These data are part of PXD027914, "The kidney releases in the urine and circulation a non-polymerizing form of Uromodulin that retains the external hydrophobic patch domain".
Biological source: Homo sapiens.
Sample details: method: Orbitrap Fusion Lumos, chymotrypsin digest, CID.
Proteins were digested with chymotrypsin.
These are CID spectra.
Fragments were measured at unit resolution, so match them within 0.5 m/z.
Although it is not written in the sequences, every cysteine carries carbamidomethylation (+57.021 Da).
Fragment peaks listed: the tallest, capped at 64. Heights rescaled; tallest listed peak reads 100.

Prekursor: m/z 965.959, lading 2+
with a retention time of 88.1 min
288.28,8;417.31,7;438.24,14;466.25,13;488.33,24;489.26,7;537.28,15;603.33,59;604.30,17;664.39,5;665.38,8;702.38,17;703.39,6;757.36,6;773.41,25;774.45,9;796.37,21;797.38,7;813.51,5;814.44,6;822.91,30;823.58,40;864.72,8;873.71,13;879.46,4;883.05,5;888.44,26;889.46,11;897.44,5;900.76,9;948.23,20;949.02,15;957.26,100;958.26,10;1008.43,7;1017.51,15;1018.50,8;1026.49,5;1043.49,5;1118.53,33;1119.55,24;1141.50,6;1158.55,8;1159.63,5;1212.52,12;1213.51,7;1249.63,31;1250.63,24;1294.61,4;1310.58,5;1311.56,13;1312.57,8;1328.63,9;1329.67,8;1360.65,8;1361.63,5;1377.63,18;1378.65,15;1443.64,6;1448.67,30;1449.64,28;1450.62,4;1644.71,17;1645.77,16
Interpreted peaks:
- 288.28: y2
- 417.31: y3
- 488.33: y4
- 603.33: y5
- 702.38: y6
- 773.41: y7
- 888.44: y8
- 1017.51: y9
- 1118.53: y10
- 1249.63: y11
- 1377.63: y12
- 1448.67: y13
- 1644.71: y15
- 822.91: y15++
- 873.71: y16++
- 813.51: b8
- 1043.49: b10
- 1158.55: b11
- 1328.63: b13
- 1443.64: b14
- 1360.65: y12-NH3
- 466.25: b5-NH3
- 537.28: b6-NH3
- 664.39: b7-H2O
- 665.38: b7-NH3
- 796.37: b8-NH3
- 897.44: b9-NH3
- 1026.49: b10-NH3
- 1141.50: b11-NH3
- 1212.52: b12-NH3
- 1310.58: b13-H2O
- 1311.56: b13-NH3
- 957.26: precursor-H2O++
- 489.26: y4 13C
- 604.30: y5 13C
- 703.39: y6 13C
- 774.45: y7 13C
- 797.38: b8-NH3 13C
- 889.46: y8 13C
- 1018.50: y9 13C
- 1119.55: y10 13C
- 1159.63: b11 13C
- 1213.51: b12-NH3 13C
- 1250.63: y11 13C
- 1312.57: b13-NH3 13C
- 1329.67: b13 13C
- 1361.63: y12-NH3 13C
- 1378.65: y12 13C
- 1449.64: y13 13C
- 1645.77: y15 13C
Rank 1: QGTPVAQMTEDAVDAERL (99%)
PTMs: none
Formula: C79H131N23O31S
Calculated monoisotopic mass: 1929.9102 Da
Matched intensity: 84%
Cleavages seen: 14 of 17
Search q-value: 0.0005
Protein: Complement C3 (C3, P01024)
Species: Homo sapiens
Measured neutral mass: 1929.903 Da
Order not fixed by the main ion series: Q1-G2, P4-V5, R17-L18